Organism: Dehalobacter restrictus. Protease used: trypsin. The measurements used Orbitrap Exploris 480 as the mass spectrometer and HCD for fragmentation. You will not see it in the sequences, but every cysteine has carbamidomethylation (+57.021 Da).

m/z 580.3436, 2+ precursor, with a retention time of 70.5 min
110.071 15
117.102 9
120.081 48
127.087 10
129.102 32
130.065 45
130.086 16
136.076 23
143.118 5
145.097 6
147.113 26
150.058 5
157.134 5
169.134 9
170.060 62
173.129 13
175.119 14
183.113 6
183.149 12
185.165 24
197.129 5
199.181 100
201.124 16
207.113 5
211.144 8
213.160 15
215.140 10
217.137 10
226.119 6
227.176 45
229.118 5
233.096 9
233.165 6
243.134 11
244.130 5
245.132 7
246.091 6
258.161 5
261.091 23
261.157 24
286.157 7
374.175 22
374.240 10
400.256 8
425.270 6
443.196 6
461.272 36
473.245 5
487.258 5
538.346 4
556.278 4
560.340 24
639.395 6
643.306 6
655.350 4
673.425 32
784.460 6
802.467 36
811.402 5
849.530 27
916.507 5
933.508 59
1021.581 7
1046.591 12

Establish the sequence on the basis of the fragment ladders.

The precursor m/z of 580.3436 at charge 2+ translates to a neutral mass of 1158.673 Da.

y series, C-terminal end first, starting from the mass of water plus a proton (19.018):
y1 147.113: +128.095 = K
y2 261.157: +114.044 = N
y3 374.240: +113.083 = L/I
y4 461.272: +87.032 = S
y5 560.340: +99.068 = V
y6 673.425: +113.085 = L/I
y7 802.467: +129.042 = E
y8 933.508: +131.041 = M
y9 1046.591: +113.083 = L/I
Last y -> MH+ (whole peptide): 113.09 = L/I

With a proton (1.007) as the starting point, the b ladder from the N-terminus reads:
b2 227.176: +226.169 = a gap consistent with L/I + L/I
b4 487.258: +260.082 = possibly E + M (order not shown)

The matched peptide is LLMELVSLNK, calculated mass 1158.668 Da. The mass differences alone cannot distinguish L from I.

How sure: 0.99
Peak labels:
m/z 147.11: y1+
m/z 261.16: y2+
m/z 374.24: y3+
m/z 461.27: y4+
m/z 560.34: y5+
m/z 673.43: y6+
m/z 802.47: y7+
m/z 933.51: y8+
m/z 1046.59: y9+
m/z 227.18: b2+
m/z 487.26: b4+
m/z 129.10: y1-H2O+
m/z 130.09: y1-NH3+
m/z 244.13: y2-NH3+
m/z 784.46: y7-H2O+
m/z 199.18: a2+
m/z 173.13: int. SL-CO
m/z 183.11: int. SL-H2O
m/z 185.17: int. LV-CO
m/z 201.12: int. SL
m/z 213.16: int. LV
m/z 215.14: int. EL-CO
m/z 217.14: int. LM-CO
m/z 233.10: int. ME-CO
m/z 243.13: int. EL
m/z 245.13: int. LM
m/z 261.09: int. ME
m/z 374.18: int. LME
m/z 473.25: int. MELV